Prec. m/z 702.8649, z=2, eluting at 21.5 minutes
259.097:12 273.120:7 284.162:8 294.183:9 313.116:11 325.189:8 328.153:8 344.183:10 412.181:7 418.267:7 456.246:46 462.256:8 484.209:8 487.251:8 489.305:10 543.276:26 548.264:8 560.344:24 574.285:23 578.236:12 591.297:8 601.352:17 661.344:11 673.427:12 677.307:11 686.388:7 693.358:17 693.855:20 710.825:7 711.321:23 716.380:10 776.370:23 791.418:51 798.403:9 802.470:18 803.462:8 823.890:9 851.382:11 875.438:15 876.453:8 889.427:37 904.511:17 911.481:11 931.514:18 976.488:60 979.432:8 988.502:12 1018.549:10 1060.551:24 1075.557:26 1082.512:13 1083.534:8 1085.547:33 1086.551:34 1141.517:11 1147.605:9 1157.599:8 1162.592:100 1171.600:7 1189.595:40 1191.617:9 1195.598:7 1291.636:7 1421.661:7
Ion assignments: y4 at 462.256, y5 at 591.297, y7 at 791.418, y8 at 904.511, y9 at 1018.549, y10 at 1075.557, y11 at 1162.592, y12 at 1291.636, y6-NH3^2 at 344.183, b5-NH3 at 484.209, p-H2O^2 at 693.855
Best candidate: LESGNLSLEDSLK - 0.99
PTMs: none
Precursor error: +0.6 ppm
Matched intensity: 25%
Bonds covered: 8 of 12
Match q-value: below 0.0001
Protein match: Exodeoxyribonuclease 7 small subunit (xseB, A0A7Y4ID18)
Measured neutral mass: 1403.715 Da

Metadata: Organism of origin: Myxococcus xanthus. Experimental condition: material: cells; treatment: biotin 100 µM and cephalexin 35 µg/ml; time: 4 h; medium: 1% CTT liquid medium; extract: streptavidin enrichment of biotinylated proteins, on-bead tryptic digest. Proteins were proteolysed with trypsin. The fragmentation method was HCD, and the measurements were made on Orbitrap Exploris 480.